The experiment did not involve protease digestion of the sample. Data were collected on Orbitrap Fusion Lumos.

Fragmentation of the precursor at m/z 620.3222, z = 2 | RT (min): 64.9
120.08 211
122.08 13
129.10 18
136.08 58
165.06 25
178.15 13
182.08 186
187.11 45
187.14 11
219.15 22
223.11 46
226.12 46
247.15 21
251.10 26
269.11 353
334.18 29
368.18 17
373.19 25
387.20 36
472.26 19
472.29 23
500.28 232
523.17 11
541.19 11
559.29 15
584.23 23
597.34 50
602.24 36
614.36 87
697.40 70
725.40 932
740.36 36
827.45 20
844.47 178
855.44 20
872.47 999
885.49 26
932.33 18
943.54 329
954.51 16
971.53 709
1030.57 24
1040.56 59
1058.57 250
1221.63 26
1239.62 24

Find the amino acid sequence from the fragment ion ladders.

The precursor at m/z 620.3222, charge 2+, has a neutral mass of 1238.630 Da.

From a start of water plus a proton (19.018), the y ions read from the C-terminal end:
y1 182.08: +163.06 = Y
y2 269.11: +87.03 = S
y3 368.18: +99.07 = V
y? 740.36: +372.18 = a gap (residues unknown)
The whole peptide (MH+) lies 499.28 above the last y ion, matching a gap (residues unknown)

Stepping through the b ions from the N-terminus, beginning from a proton (1.007):
b? 387.20: +386.19 = a gap (residues unknown)
b? 500.28: +113.08 = L/I
b? 597.34: +97.06 = P
b? 725.40: +128.06 = Q
b? 872.47: +147.07 = F
b? 971.53: +99.06 = V
b? 1058.57: +87.04 = S
End of the b ladder to MH+ - H2O: 163.06 = Y

Combined: (386.19 Da)LPQFVSY. These steps give only the mass of each gap. L stands for leucine or isoleucine, which have the same mass.

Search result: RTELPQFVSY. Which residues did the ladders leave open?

- RTE: calculated 386.191, observed 386.19
Its calculated mass is 1238.630 Da, and the precursor gives 1238.630.

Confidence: 99%
Annotated peaks:
- 872.47: b7
- 725.40: b6
- 971.53: b8
- 269.11: y2
- 943.54: a8
- 1058.57: b9
- 500.28: b4
- 120.08: Imm-F
- 182.08: y1
- 844.47: a7
- 697.40: a6
- 1040.56: b9-H2O
- 136.08: Imm-Y
- 597.34: b5
- 226.12: internal PQ
- 187.11: internal VS
- 387.20: b3
- 740.36: y6
- 334.18: internal FVS
- 251.10: y2-H2O
- 373.19: internal PQF
- 1030.57: a9
- 472.29: a4
- 219.15: internal FV-CO
- 247.15: internal FV
- 855.44: b7-NH3
- 472.26: internal PQFV
- 368.18: y3
- 954.51: b8-NH3
- 559.29: internal PQFVS